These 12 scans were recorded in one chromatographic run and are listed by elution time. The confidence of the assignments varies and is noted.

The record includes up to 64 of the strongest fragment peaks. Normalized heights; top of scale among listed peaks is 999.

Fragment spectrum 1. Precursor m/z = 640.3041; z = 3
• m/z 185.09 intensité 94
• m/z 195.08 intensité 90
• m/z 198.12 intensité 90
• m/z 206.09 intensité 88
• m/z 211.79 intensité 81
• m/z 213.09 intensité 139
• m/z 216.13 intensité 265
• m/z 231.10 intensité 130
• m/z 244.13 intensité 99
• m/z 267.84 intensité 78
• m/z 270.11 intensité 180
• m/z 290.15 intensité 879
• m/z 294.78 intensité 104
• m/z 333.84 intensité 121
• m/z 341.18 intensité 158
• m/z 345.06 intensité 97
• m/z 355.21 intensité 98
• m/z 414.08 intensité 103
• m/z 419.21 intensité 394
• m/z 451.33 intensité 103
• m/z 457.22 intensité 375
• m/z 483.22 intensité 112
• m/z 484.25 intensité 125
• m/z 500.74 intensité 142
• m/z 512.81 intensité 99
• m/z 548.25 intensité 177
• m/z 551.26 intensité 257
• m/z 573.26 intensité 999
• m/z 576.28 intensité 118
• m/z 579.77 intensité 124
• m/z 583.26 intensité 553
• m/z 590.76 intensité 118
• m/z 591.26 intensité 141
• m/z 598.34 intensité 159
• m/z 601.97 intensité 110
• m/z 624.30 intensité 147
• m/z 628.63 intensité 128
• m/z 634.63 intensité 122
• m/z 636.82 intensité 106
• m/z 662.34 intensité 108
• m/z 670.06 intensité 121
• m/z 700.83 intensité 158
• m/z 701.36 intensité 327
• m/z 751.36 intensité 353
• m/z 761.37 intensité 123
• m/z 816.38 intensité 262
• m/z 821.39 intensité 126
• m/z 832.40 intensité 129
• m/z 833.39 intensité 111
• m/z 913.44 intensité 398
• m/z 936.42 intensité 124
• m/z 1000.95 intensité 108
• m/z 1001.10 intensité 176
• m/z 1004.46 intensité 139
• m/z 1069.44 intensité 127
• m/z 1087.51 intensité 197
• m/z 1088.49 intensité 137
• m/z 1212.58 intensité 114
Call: DSSKTELASSPDKPADDR
Assignment confidence: very strong
Cleavages seen: 10 of 17 | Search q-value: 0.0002 | Organism: Chlorobaculum tepidum | Measured neutral mass: 1917.890 Da
Ion assignments: 185.09 [int. SP], 198.12 [int. SK-H2O], 213.09 [int. PD], 216.13 [int. SK], 231.10 [int. TE], 244.13 [int. DK], 290.15 [y2], 341.18 [int. PDK], 457.22 [y8(2+)], 500.74 [y9(2+)], 573.26 [y5], 579.77 [y11(2+)], 624.30 [int. PDKPAD], 634.63 [precursor-NH3(3+)], 700.83 [y13(2+)], 701.36 [y6], 751.36 [y14(2+)], 761.37 [b7], 816.38 [y7], 832.40 [b8], 913.44 [y8], 1087.51 [y10]

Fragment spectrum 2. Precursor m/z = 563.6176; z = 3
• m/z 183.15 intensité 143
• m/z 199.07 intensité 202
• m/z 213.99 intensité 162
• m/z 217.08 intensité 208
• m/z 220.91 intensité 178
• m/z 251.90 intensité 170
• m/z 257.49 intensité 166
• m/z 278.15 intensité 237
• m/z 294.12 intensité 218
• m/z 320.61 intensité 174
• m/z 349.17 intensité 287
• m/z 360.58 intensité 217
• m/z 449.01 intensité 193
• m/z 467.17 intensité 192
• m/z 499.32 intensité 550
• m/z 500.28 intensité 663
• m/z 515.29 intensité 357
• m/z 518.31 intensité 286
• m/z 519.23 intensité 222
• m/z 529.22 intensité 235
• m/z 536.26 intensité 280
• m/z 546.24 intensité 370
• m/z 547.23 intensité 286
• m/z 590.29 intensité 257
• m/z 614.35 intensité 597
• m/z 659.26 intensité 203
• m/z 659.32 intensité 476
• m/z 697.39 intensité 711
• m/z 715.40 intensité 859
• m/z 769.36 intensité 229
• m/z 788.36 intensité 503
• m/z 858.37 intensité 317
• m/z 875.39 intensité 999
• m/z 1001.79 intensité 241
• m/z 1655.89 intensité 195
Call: KTGIDVTVSES(-18.01)GSGNGAK
Assignment confidence: weak
Measured neutral mass: 1687.831 Da
Ion assignments: 199.07 [int. ES(-18.01)], 217.08 [int. SE], 515.29 [b5], 590.29 [y7], 614.35 [b6], 659.32 [y8], 697.39 [b7-H2O], 715.40 [b7], 788.36 [y9], 858.37 [y10-NH3], 875.39 [y10]

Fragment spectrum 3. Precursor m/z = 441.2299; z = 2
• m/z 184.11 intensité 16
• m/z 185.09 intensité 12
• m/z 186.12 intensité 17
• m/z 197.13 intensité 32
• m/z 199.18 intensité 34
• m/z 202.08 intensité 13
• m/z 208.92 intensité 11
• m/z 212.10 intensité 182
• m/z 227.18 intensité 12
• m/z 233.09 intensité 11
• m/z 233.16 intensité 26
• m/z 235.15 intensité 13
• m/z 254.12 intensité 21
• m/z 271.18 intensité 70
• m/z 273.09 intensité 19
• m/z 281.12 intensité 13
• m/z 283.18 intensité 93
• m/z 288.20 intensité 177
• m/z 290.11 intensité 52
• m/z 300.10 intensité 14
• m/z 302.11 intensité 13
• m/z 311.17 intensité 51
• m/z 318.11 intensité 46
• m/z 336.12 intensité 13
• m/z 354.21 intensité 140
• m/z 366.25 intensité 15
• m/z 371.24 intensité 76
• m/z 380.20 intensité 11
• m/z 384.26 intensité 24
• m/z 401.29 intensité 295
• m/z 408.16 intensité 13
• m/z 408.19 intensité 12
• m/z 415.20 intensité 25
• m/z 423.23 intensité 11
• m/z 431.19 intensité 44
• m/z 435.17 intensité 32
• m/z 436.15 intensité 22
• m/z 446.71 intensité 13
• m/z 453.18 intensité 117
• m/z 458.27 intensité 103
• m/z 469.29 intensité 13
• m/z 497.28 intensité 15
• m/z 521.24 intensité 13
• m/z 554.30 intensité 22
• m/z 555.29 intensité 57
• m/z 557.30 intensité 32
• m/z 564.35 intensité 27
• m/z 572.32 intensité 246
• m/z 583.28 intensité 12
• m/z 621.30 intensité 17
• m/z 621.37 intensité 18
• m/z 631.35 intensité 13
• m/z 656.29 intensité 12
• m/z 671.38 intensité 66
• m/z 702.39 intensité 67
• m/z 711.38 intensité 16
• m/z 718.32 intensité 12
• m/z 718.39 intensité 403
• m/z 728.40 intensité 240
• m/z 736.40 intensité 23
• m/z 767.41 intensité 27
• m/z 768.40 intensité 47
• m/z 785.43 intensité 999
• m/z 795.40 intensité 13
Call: YD(-18.01)GYLLR
Assignment confidence: strong
Cleavages seen: 5 of 6 | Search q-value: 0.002 | Organism: Chlorobaculum tepidum | Measured neutral mass: 880.445 Da
Ion assignments: 233.09 [a2], 271.18 [y2-NH3], 288.20 [y2], 290.11 [a3], 300.10 [b3-H2O], 318.11 [b3], 384.26 [y3-NH3], 401.29 [y3], 431.19 [int. D(-18.01)GYL], 564.35 [y4], 621.37 [y5], 718.39 [y6]

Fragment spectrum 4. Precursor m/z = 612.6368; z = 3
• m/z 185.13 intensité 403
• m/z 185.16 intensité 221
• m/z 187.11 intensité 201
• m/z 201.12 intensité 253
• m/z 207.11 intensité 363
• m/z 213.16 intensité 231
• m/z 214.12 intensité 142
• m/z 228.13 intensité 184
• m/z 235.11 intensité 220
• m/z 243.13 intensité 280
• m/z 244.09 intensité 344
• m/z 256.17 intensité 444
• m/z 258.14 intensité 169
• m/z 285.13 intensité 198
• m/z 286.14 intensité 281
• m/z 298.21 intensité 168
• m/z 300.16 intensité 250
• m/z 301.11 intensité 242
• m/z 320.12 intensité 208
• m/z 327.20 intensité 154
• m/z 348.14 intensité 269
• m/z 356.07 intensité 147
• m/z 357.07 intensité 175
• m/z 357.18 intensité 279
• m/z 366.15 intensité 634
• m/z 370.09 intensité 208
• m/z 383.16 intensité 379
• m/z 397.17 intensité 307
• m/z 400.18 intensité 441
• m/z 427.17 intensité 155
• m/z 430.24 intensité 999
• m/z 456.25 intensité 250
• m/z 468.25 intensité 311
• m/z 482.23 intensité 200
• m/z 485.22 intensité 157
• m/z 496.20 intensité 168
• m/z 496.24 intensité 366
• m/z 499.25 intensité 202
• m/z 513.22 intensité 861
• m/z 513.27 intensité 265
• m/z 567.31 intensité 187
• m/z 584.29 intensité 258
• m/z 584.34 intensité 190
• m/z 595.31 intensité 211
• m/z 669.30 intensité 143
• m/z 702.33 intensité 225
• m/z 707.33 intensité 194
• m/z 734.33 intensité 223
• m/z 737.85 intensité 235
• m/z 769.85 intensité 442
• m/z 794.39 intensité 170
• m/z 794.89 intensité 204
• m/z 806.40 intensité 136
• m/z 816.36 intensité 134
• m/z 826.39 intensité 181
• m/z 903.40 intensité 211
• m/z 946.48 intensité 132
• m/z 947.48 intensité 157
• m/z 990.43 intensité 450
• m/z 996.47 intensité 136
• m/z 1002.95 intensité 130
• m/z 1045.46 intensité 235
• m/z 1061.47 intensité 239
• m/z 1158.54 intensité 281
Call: no peptide assigned
Measured neutral mass: 1834.889 Da

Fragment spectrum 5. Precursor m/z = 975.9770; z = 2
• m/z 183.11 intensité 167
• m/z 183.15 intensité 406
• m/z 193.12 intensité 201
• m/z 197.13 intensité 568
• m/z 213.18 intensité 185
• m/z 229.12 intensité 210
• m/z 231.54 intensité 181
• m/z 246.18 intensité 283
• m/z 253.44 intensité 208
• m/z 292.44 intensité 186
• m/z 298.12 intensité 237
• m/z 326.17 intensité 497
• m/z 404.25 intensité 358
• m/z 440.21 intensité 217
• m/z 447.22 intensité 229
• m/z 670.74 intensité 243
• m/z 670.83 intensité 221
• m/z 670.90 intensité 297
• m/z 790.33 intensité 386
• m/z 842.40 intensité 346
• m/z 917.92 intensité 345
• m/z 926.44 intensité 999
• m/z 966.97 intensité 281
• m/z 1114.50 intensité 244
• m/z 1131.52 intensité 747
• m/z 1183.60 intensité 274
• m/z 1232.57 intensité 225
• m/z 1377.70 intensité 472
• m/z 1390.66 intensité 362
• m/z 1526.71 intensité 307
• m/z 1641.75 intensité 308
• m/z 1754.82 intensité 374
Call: VPLDNNDLIDTWEGTVK + a sodium ion in place of a proton (+21.982 Da) (site open)
Assignment confidence: strong
Organism: Chlorobaculum tepidum | Measured neutral mass: 1949.939 Da
Ion assignments: 197.13 [b2], 229.12 [int. LD], 246.18 [y2], 326.17 [int. PLD], 404.25 [y4], 440.21 [int. PLDN], 917.92 [y16-NH3(2+)], 926.44 [y16(2+)], 966.97 [precursor-H2O(2+)], 1114.50 [b10-NH3], 1131.52 [b10], 1183.60 [y10], 1232.57 [b11], 1526.71 [y13], 1641.75 [y14], 1754.82 [y15]

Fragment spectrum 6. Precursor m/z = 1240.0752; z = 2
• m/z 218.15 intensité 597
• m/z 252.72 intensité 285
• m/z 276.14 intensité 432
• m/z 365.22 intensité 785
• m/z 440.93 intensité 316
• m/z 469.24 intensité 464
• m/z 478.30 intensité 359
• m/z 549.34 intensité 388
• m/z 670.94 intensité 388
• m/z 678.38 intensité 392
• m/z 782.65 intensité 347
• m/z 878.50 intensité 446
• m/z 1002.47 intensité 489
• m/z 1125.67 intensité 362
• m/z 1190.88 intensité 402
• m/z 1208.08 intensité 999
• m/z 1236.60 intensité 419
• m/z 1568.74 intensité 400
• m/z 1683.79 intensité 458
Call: KM(+15.99)QEVYDANFENDSLEALFAK isolated at M+1
Assignment confidence: strong
Close rivals: KM(+15.99)Q(+0.98)EVYDANFENDSLEALFAK (very weak)
Deamidation and a 13C precursor both add about 1 Da.
Cleavages seen: 9 of 20 | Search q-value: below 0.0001 | Organism: Chlorobaculum tepidum | Measured neutral mass: 2478.136 Da (M+1 peak)
Ion assignments for the first candidate: 218.15 [y2], 276.14 [b2], 365.22 [y3], 469.24 [b4-CH4SO], 478.30 [y4], 549.34 [y5], 678.38 [y6], 878.50 [y8], 1236.60 [y11], 1683.79 [y15]

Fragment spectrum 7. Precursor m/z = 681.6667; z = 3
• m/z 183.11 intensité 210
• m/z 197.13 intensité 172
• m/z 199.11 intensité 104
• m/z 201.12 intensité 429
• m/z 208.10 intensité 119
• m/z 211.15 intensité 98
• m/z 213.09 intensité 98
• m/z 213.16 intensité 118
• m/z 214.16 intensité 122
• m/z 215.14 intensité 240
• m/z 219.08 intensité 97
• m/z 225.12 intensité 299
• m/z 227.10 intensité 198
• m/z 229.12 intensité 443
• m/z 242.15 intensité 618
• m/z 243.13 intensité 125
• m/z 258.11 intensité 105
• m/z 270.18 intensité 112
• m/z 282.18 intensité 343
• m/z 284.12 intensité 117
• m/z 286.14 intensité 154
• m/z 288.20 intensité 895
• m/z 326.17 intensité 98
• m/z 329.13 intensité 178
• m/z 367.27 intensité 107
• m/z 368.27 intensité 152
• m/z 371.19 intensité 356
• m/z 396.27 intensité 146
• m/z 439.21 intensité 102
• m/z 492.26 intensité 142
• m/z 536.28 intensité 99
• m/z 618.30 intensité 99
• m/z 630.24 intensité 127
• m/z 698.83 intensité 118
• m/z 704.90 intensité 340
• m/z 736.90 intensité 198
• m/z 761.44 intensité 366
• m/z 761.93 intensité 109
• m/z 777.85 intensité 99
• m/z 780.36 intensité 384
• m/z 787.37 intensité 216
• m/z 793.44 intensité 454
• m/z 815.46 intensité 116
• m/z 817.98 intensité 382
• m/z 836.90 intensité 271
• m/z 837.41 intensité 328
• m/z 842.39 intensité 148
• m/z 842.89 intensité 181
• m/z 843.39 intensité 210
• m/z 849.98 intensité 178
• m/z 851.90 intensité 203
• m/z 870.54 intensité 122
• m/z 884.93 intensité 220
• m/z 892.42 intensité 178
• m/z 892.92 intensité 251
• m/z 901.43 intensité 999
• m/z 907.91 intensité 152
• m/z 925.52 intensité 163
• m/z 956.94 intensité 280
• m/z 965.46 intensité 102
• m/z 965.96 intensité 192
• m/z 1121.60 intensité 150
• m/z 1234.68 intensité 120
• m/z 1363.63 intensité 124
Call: LQEIYSDLEDRLEGIEV with a sodium ion in place of a proton (+21.982 Da); the site is not settled
Assignment confidence: weak
Measured neutral mass: 2041.978 Da
Ion assignments: 214.16 [a2], 225.12 [b2-NH3], 229.12 [y2-H2O], 242.15 [b2], 371.19 [b3], 698.83 [y12(2+)], 780.36 [y13(2+)], 815.46 [y7], 836.90 [y14(2+)], 837.41 [y14(2+) M+1], 842.39 [b14(2+)], 842.89 [b14(2+) M+1], 843.39 [b14(2+) M+2], 892.42 [y15-H2O(2+)], 892.92 [y15-H2O(2+) M+1], 901.43 [y15(2+)], 956.94 [y16-NH3(2+)], 965.46 [y16(2+)], 965.96 [y16(2+) M+1]

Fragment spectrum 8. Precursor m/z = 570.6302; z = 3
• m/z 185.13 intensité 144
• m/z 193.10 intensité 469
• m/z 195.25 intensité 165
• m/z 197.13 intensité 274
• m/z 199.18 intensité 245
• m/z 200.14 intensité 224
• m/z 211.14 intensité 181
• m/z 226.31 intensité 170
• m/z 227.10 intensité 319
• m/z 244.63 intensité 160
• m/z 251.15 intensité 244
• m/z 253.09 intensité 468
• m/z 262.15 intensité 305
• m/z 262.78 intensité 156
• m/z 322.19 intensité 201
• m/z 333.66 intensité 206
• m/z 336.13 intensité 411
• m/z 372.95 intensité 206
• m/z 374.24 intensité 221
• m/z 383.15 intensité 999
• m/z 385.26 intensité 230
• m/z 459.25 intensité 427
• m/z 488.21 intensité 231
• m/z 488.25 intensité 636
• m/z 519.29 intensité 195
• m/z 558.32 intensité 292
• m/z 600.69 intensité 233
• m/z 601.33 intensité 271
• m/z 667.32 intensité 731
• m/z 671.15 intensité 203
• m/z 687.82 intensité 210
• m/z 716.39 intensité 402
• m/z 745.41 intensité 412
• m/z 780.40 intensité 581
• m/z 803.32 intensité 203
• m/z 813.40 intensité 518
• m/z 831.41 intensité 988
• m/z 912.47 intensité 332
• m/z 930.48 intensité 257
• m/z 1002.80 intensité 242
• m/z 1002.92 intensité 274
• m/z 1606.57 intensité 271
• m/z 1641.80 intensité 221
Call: DHT(-18.01)IFALVDGTVHFR
Assignment confidence: strong
Cleavages seen: 9 of 14 | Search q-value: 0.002 | Organism: Chlorobaculum tepidum | Measured neutral mass: 1708.869 Da
Ion assignments: 253.09 [b2], 322.19 [y2], 336.13 [b3], 459.25 [y3], 558.32 [y4], 667.32 [b6], 716.39 [y6], 780.40 [b7], 813.40 [y7-H2O], 831.41 [y7], 912.47 [y8-H2O], 930.48 [y8]

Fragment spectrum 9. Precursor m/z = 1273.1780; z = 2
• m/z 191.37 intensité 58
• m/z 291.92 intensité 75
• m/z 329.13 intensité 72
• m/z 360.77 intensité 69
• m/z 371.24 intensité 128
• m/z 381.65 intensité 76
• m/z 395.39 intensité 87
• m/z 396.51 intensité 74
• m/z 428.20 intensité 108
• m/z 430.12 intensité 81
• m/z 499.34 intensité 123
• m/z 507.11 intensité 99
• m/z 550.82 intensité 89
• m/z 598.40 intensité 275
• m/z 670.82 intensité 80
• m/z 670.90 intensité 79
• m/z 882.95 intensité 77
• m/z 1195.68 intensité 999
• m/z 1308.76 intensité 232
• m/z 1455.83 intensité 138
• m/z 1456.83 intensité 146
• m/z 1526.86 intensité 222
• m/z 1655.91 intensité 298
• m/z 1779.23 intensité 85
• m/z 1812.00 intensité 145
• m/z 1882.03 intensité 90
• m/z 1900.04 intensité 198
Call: GGMTVSLSGVEAFLPGSQIDVKPVR isolated at M+1
Assignment confidence: strong
Cleavages seen: 9 of 24 | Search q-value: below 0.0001 | Organism: Chlorobaculum tepidum | Measured neutral mass: 2544.341 Da (M+1 peak)
Ion assignments: 329.13 [b4-H2O], 371.24 [y3], 428.20 [b5-H2O], 499.34 [y4], 598.40 [y5], 1195.68 [y11], 1308.76 [y12], 1455.83 [y13], 1456.83 [y13 M+1], 1526.86 [y14], 1655.91 [y15], 1812.00 [y17]

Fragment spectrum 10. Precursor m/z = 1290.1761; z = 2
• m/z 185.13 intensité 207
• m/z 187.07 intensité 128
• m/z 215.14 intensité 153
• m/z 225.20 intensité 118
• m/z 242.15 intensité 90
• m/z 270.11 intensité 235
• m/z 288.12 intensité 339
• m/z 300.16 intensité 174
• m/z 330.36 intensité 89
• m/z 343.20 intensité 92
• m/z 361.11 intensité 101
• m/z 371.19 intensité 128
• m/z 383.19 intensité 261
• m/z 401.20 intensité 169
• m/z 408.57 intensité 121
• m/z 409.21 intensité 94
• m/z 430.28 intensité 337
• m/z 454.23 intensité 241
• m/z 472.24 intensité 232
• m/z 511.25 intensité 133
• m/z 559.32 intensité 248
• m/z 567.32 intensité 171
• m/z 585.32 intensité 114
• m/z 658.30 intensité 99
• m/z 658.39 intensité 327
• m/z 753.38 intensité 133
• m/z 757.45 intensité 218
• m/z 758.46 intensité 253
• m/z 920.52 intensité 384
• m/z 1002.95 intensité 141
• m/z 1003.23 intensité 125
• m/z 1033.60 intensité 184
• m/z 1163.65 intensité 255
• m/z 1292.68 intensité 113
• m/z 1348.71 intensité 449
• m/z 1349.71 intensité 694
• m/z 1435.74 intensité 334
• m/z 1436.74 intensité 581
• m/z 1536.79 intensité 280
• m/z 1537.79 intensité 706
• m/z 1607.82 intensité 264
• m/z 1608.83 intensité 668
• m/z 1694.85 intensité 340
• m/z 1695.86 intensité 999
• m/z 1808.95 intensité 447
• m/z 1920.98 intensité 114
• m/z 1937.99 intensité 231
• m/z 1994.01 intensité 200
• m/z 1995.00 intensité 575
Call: AIGETIGELSATSGEEIYVVEAAIR isolated at M+1
Assignment confidence: strong
Cleavages seen: 16 of 24 | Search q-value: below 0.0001 | Organism: Chlorobaculum tepidum | Measured neutral mass: 2578.338 Da (M+1 peak)
Ion assignments: 185.13 [b2], 242.15 [b3], 270.11 [int. GET-H2O], 288.12 [int. GET], 300.16 [int. IGE], 343.20 [a4], 371.19 [b4], 401.20 [int. IGET], 430.28 [y4], 454.23 [b5-H2O], 472.24 [b5], 559.32 [y5], 567.32 [b6-H2O], 585.32 [b6], 658.39 [y6], 753.38 [b8-H2O], 757.45 [y7], 758.46 [y7 M+1], 920.52 [y8], 1033.60 [y9], 1348.71 [y12], 1349.71 [y12 M+1], 1435.74 [y13], 1436.74 [y13 M+1], 1536.79 [y14], 1537.79 [y14 M+1], 1607.82 [y15], 1608.83 [y15 M+1], 1694.85 [y16], 1695.86 [y16 M+1], 1994.01 [y19], 1995.00 [y19 M+1]

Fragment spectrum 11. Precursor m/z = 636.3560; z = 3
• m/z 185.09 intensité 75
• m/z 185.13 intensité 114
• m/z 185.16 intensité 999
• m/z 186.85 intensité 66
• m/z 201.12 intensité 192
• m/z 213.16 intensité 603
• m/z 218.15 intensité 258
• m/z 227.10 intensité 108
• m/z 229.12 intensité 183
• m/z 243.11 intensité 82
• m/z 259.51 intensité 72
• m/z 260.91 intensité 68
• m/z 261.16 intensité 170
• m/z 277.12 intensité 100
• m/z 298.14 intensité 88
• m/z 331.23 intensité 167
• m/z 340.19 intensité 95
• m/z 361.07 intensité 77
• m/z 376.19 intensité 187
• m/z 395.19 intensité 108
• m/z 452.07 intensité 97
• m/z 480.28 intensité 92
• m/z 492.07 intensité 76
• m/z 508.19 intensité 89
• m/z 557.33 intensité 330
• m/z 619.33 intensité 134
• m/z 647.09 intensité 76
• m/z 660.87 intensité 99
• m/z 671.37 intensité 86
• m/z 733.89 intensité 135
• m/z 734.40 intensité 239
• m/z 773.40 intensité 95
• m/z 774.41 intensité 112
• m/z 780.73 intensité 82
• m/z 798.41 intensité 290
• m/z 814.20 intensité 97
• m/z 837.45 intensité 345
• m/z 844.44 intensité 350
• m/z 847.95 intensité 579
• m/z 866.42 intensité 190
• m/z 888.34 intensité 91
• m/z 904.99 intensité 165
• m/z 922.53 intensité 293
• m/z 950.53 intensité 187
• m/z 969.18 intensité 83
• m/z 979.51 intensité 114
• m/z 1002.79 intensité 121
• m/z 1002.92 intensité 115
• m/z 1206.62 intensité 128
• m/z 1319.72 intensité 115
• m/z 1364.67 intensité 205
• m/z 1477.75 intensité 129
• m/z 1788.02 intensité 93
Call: unassigned
Measured neutral mass: 1906.046 Da

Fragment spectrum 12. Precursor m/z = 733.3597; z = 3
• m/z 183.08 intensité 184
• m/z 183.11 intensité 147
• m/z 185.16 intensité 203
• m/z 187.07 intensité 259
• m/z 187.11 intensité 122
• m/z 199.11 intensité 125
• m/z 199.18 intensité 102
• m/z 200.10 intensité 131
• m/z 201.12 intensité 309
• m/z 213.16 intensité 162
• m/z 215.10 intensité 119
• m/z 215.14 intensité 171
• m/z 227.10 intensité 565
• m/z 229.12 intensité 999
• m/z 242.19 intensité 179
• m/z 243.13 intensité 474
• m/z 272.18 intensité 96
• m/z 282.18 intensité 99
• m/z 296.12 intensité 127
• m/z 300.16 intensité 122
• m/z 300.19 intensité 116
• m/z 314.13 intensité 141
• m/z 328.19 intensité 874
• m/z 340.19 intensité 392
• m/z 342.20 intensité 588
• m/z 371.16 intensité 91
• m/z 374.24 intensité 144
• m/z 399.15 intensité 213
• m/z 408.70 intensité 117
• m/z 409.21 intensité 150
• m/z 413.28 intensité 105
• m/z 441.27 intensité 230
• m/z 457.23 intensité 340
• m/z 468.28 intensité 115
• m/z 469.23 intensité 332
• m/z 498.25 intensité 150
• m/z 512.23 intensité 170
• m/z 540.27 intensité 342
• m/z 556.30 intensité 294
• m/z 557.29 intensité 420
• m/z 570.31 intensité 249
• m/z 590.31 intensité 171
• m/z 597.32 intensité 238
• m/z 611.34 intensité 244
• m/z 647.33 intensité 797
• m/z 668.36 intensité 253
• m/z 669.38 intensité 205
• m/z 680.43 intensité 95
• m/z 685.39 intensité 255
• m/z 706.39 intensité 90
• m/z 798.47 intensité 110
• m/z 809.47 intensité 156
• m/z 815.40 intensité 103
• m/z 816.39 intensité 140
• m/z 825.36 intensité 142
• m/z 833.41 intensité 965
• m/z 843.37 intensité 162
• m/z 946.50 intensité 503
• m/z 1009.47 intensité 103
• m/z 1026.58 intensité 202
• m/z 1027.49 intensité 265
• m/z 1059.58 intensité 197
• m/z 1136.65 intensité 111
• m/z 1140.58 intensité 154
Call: unassigned
Measured neutral mass: 2197.057 Da

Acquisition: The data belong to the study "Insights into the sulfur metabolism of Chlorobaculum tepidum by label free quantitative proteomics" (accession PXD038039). The sample under study is from Chlorobaculum tepidum TLS. Sample details: material: whole cell lysate; time: 20 hours post incubation. Digestion was done with trypsin. Peptides were fragmented with HCD.